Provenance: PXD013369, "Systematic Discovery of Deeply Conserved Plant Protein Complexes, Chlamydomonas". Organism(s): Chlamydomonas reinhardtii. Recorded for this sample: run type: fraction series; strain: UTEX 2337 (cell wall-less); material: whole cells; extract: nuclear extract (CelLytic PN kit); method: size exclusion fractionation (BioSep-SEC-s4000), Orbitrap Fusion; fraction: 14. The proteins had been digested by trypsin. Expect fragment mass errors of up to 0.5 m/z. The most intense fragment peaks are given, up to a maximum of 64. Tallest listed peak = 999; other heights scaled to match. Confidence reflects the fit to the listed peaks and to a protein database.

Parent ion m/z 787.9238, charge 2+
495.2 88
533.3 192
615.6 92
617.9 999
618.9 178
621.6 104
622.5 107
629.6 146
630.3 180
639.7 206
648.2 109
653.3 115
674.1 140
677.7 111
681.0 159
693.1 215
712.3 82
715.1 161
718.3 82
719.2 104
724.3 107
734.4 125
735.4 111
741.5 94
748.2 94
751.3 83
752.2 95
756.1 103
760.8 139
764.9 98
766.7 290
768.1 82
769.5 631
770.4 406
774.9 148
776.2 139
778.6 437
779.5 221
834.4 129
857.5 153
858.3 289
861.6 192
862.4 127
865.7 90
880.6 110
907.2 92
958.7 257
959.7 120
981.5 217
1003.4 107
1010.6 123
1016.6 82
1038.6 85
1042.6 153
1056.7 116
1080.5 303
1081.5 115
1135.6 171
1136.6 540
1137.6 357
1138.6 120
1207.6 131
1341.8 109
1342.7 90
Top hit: KGPLVVFAN(+0.98)DEGISK
Reliability: probable
Modifications: deamidation on N9 | Molecular formula: C71H115N17O23 | Calculated monoisotopic mass: 1573.8352 Da | Mass error: -1.3 ppm | Explained intensity: 20% | Bond coverage: 6 of 14 | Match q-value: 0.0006 | Protein's organism: Chlamydomonas reinhardtii | Measured neutral mass: 1573.833 Da | Order not shown by the fragments: K1-V5, A8-N9, E11-I13, S14-K15
Identified fragments: 495.2 [b5] | 533.3 [y5] | 630.3 [y6-H2O] | 648.2 [y6] | 741.5 [b7] | 778.6 [prec-H2O 2+] | 834.4 [y8] | 981.5 [y9] | 1042.6 [b10] | 1080.5 [y10] | 1081.5 [y10 M+1] | 1341.8 [b13] | 1342.7 [b13 M+1]